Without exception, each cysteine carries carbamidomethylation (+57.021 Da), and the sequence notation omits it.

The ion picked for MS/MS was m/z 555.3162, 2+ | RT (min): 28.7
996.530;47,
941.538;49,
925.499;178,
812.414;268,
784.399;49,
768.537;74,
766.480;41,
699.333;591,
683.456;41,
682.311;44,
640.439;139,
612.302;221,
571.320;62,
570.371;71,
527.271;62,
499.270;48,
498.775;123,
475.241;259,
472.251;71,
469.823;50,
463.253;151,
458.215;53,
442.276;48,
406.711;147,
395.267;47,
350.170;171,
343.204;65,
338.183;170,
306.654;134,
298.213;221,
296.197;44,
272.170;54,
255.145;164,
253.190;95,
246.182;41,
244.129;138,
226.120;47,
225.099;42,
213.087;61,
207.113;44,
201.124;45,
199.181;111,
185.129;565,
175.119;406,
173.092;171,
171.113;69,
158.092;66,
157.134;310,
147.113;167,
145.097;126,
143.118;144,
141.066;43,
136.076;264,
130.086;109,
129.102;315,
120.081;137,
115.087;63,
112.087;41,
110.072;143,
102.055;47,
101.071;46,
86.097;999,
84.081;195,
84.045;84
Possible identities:
1. LALLSHHYR, high
Chemical formula: C51H80N16O12
Calculated mass: 1108.6142 Da
Precursor error: +3.3 ppm
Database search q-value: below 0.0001
Protein's organism: Streptomyces peucetius
Order not fixed by the main ion series: none
Assignments:
996.530;47 [y8],
941.538;49 [unassigned],
925.499;178 [y7],
812.414;268 [y6],
784.399;49 [unassigned],
768.537;74 [unassigned],
766.480;41 [unassigned],
699.333;591 [y5],
683.456;41 [unassigned],
682.311;44 [y5-NH3],
640.439;139 [unassigned],
612.302;221 [y4],
571.320;62 [unassigned],
570.371;71 [unassigned],
527.271;62 [unassigned],
499.270;48 [unassigned],
498.775;123 [y8^2+],
475.241;259 [y3],
472.251;71 [unassigned],
469.823;50 [unassigned],
463.253;151 [y7^2+],
458.215;53 [y3-NH3],
442.276;48 [unassigned],
406.711;147 [y6^2+],
395.267;47 [unassigned],
350.170;171 [y5^2+],
343.204;65 [unassigned],
338.183;170 [y2],
306.654;134 [y4^2+],
298.213;221 [b3],
296.197;44 [unassigned],
272.170;54 [unassigned],
255.145;164 [unassigned],
253.190;95 [unassigned],
246.182;41 [unassigned],
244.129;138 [unassigned],
226.120;47 [unassigned],
225.099;42 [SH internal],
213.087;61 [unassigned],
207.113;44 [unassigned],
201.124;45 [LS internal],
199.181;111 [unassigned],
185.129;565 [b2],
175.119;406 [y1],
173.092;171 [unassigned],
171.113;69 [unassigned],
158.092;66 [y1-NH3],
157.134;310 [a2],
147.113;167 [unassigned],
145.097;126 [unassigned],
143.118;144 [unassigned],
141.066;43 [unassigned],
136.076;264 [immonium Y],
130.086;109 [unassigned],
129.102;315 [unassigned],
120.081;137 [unassigned],
115.087;63 [unassigned],
112.087;41 [immonium R-NH3],
110.072;143 [immonium H],
102.055;47 [unassigned],
101.071;46 [unassigned],
86.097;999 [immonium L/I],
84.081;195 [unassigned],
84.045;84 [unassigned]
Further peaks fit a co-eluting peptide: TAAVKPVVVVK (2+, m/z 555.87): 147.113 [y1]; 173.092 [b2]; 244.129 [b3]; 246.182 [y2]; 640.439 [y6]; 766.480 [b8]; 768.537 [y7]

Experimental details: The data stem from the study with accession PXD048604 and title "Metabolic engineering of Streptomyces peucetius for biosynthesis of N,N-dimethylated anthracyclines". The biological material was derived from Streptomyces peucetius subsp. caesius. Enzyme: trypsin. Which instrument and fragmentation? Q Exactive HF and HCD.